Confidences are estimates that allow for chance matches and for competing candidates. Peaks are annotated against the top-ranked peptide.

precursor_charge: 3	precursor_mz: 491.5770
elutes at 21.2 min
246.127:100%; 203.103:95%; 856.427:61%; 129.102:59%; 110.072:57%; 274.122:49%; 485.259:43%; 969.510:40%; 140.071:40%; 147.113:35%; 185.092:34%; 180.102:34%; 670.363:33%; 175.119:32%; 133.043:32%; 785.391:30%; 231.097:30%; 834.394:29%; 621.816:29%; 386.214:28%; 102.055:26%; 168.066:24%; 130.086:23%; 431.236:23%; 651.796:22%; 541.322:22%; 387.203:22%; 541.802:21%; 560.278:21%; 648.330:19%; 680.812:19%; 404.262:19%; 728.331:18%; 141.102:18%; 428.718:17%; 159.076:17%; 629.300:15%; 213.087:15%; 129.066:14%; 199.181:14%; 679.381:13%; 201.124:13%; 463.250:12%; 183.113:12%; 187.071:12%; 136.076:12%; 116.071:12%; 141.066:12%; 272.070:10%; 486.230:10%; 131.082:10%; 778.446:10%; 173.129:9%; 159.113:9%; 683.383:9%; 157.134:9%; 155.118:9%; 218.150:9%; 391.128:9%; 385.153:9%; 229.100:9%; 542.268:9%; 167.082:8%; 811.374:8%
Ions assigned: immonium E = 102.055, immonium H = 110.072, y1-H2O = 129.102, y1-NH3 = 130.086, immonium C(cam) = 133.043, y1 = 147.113, a2 = 203.103, b2-H2O = 213.087, b2 = 231.097, internal C[+57.0215]LL = 387.203, b3 = 391.128, y3 = 404.262, y7 2+ = 428.718, y8 2+ = 485.259, y4 = 541.322, y9 2+ = 541.802, y10 2+ = 621.816, y5 = 670.363, y6 = 785.391, y7 = 856.427, y8 = 969.510
Peptide call: TEC[+57.0215]LLADEHTRK
P(correct): 99%
Mass error: +0.2 ppm; Cleavages seen: 9 of 11; From protein: Ribosome binding protein 1a (RRBP1, A0A671YV38); Position in protein: 507-518; Order not shown by the fragments: T1-E2, T10-R11

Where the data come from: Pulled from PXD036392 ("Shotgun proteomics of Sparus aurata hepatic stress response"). In terms of species, the sample is from Sparus aurata. The digesting enzyme was trypsin. Measured on Q Exactive.